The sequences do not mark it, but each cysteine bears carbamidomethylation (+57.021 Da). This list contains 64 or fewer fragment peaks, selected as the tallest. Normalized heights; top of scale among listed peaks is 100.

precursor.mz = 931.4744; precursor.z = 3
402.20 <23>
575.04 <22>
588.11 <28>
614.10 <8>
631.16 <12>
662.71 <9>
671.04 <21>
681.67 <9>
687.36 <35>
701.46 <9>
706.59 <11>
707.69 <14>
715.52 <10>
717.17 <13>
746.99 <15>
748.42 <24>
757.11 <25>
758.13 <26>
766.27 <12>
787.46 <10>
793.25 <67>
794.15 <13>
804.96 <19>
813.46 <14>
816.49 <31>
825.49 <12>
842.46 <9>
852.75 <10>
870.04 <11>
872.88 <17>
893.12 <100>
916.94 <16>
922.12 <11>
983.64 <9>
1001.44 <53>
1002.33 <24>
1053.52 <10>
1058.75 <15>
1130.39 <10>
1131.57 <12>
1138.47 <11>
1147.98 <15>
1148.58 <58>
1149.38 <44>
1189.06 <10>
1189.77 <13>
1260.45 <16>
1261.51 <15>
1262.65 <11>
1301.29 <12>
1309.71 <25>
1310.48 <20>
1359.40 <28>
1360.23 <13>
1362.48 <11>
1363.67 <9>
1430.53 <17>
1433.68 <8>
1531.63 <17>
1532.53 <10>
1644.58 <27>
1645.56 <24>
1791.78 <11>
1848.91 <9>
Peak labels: 402.20 y_3, 588.11 y_5, 631.16 b_12^2+ or y_11^2+, 687.36 y_6, 717.17 b_7-NH3 or y_13^2+, 766.27 b_15^2+, 793.25 y_22^3+, 816.49 y_7, 852.75 y_16^2+, 893.12 y_25^3+, 922.12 y_17-H2O^2+, 1001.44 y_9, 1002.33 y_9 isotope, 1053.52 b_20^2+, 1058.75 y_20^2+, 1131.57 y_10-NH3 or a_11, 1138.47 b_22^2+ or y_21^2+, 1148.58 y_10, 1189.06 y_22^2+, 1260.45 b_12, 1309.71 b_25^2+, 1359.40 b_13, 1360.23 b_13 isotope, 1362.48 y_12, 1363.67 y_12 isotope, 1430.53 b_14, 1433.68 y_13, 1531.63 b_15, 1532.53 b_15 isotope, 1644.58 b_16, 1645.56 b_16 isotope, 1791.78 b_17, 1848.91 b_18
Call: DANDTCGVVRATVATIFGQEVADKVR, 0.99
Chemical formula: C117H194N36O41S
Monoisotopic mass: 2791.3923 Da
Precursor mass error: +3.2 ppm
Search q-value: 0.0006
Protein: Triosephosphate isomerase (tpiA, A0A2T5IN60)
Position in protein: 182-207
Residues the ladder does not order: A2-D4, T5-C6, G7-R10, A11-T12, A22-D23, K24-V25

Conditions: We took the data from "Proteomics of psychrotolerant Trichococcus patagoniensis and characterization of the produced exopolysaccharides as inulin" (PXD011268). Taxon: Trichococcus patagoniensis. Experimental condition: strain: DSM 18806T; material: cells; treatment: growth at 0 °C; extract: French press lysate, in-gel tryptic digest; fraction: gel slice d. Protein cleavage by trypsin. MS instrument: LTQ Orbitrap | fragmentation: CID. Expect fragment mass errors of up to 0.5 m/z.